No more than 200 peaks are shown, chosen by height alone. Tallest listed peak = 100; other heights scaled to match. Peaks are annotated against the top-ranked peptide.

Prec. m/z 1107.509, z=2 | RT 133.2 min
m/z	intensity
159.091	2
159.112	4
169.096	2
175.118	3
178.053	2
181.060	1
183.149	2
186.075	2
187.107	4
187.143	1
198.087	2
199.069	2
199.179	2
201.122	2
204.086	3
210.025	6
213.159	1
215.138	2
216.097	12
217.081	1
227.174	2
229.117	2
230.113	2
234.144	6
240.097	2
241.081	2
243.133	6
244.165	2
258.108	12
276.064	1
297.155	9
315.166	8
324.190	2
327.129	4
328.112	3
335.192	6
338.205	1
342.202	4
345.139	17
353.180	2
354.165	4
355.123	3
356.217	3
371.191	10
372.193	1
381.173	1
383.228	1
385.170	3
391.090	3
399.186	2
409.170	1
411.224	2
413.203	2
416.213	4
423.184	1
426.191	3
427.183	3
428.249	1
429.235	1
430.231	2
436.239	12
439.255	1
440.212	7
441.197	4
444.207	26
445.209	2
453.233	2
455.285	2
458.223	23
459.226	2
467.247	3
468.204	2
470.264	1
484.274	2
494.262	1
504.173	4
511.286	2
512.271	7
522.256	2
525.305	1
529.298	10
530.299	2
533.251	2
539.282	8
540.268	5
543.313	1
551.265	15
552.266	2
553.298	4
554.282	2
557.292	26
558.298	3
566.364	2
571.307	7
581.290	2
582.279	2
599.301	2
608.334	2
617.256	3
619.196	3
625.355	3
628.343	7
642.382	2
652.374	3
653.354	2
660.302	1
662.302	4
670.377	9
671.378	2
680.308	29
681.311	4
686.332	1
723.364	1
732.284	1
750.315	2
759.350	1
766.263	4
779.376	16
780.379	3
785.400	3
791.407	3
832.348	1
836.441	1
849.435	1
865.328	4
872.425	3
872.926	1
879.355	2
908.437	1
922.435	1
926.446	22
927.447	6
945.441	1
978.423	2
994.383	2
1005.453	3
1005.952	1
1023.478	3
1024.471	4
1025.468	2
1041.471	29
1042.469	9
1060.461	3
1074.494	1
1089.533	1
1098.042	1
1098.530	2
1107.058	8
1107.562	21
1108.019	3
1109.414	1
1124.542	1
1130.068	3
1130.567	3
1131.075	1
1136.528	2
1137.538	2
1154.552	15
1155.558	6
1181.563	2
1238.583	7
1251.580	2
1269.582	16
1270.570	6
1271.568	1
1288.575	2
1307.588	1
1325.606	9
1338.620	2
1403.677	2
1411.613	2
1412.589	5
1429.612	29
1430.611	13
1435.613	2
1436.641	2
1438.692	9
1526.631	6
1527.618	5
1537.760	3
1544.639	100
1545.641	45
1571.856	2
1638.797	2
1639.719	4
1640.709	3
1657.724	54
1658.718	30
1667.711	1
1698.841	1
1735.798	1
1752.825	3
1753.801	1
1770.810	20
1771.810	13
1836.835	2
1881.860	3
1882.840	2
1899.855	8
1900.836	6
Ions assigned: 234.144: y2 | 335.192: y3 | 436.239: y4 | 551.265: y5 | 680.308: y6 | 779.376: y7 | 926.446: y8 | 1041.471: y9 | 1154.552: y10 | 1269.582: y11 | 1429.612: y12 | 1544.639: y13 | 1657.724: y14 | 1770.810: y15 | 1899.855: y16 | 187.107: b2 | 315.166: b3 | 444.207: b4 | 557.292: b5 | 670.377: b6 | 785.400: b7 | 945.441: b8 | 1060.461: b9 | 1288.575: b11 | 533.251: y5-18 | 662.302: y6-18 | 908.437: y8-18 | 1251.580: y11-18 | 1411.613: y12-18 | 1412.589: y12-17 | 1526.631: y13-18 | 1639.719: y14-18 | 1005.453: y17-18(2+) | 169.096: b2-18 | 297.155: b3-18 | 427.183: b4-17 | 539.282: b5-18 | 540.268: b5-17 | 653.354: b6-17 | 159.112: a2 | 416.213: a4 | 529.298: a5 | 642.382: a6 | 198.087: int. SQ-18 | 199.069: int. DT-18 | 199.179: int. LI-28 | 201.122: int. ID-28 | 215.138: int. EL-28 | 216.097: int. SQ | 217.081: int. DT | 227.174: int. LI | 229.117: int. ID | 230.113: int. QE-28 | 240.097: int. QE-18 | 243.133: int. EL | 258.108: int. QE | 276.064: int. DC[Carbamidomethyl] | 327.129: int. SQE-18 | 338.205: int. ELI-18 | 342.202: int. LID | 345.139: int. SQE | 353.180: int. QEL-18 | 356.217: int. ELI | 371.191: int. QEL | 391.090: int. DC[Carbamidomethyl]D | 458.223: int. SQEL | 484.274: int. QELI | 504.173: int. IDC[Carbamidomethyl]D | 372.193: int. QEL M+1 | 445.209: b4 M+1 | 459.226: int. SQEL M+1 | 530.299: a5 M+1 | 552.266: y5 M+1 | 558.298: b5 M+1 | 671.378: b6 M+1 | 681.311: y6 M+1 | 780.379: y7 M+1 | 927.447: y8 M+1 | 1005.952: y17-18(2+) M+1 | 1042.469: y9 M+1 | 1155.558: y10 M+1 | 1430.611: y12 M+1 | 1545.641: y13 M+1 | 1640.709: y14-18 M+1 | 1658.718: y14 M+1 | 1771.810: y15 M+1
Leading candidate: VSQELIDC[Carbamidomethyl]DIDFVEDTTSK (99%)
Explained intensity: 73% | Residues whose order the peaks leave open: V1-S2, S18-K19

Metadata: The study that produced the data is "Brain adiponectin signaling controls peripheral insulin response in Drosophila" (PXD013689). Sampled organism(s): Drosophila melanogaster. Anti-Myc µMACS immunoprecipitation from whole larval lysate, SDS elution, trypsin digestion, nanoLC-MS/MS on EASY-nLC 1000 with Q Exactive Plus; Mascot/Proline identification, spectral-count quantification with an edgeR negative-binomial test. Sample conditions: material: whole larvae lysate; extract: anti-Myc immunoprecipitation. Peptides were generated by digestion with trypsin.